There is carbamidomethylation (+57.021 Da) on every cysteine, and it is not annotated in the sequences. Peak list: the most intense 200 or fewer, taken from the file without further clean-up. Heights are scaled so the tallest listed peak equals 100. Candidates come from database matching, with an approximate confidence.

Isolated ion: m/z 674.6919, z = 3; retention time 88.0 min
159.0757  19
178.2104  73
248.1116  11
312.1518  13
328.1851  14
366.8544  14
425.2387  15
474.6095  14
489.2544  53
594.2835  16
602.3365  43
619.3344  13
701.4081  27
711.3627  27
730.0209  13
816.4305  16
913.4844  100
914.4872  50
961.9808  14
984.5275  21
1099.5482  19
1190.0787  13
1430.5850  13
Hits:
* DASGPLAVVLDAPDVLWAGR (90%)
Chemical formula: C91H144N24O28; Calculated mass: 2021.0582 Da; Mass error: -2.1 ppm; Intensity explained: 71%; Residues the ladder does not order: D1-V8, V9-L10, W17-R20
What each peak is: 159.0757: a2 | 312.1518: PDV internal | 328.1851: VLD internal | 425.2387: PDVL internal | 489.2544: y4 | 594.2835: b7-18 | 602.3365: y5 | 701.4081: y6 | 711.3627: b8 | 816.4305: y7 | 913.4844: y8 | 914.4872: y8 M+1 | 984.5275: y9 | 1099.5482: y10

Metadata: The sample was sourced from Mycolicibacterium smegmatis. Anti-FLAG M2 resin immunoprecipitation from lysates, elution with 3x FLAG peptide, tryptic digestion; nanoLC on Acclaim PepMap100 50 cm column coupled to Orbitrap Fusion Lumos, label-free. Sample details: material: cells; genotype: ApeB-FLAG; treatment: anhydrotetracycline induction; dose: 10 ng/mL anhydrotetracycline; time: exponential phase (6 h); medium: Middlebrook 7H9 with 0.2% glycerol and 0.05% Tween 80; extract: anti-FLAG immunoprecipitation eluate. Proteins were cut into peptides with trypsin. For these measurements the instrument was Orbitrap Fusion Lumos and fragmentation was done by HCD.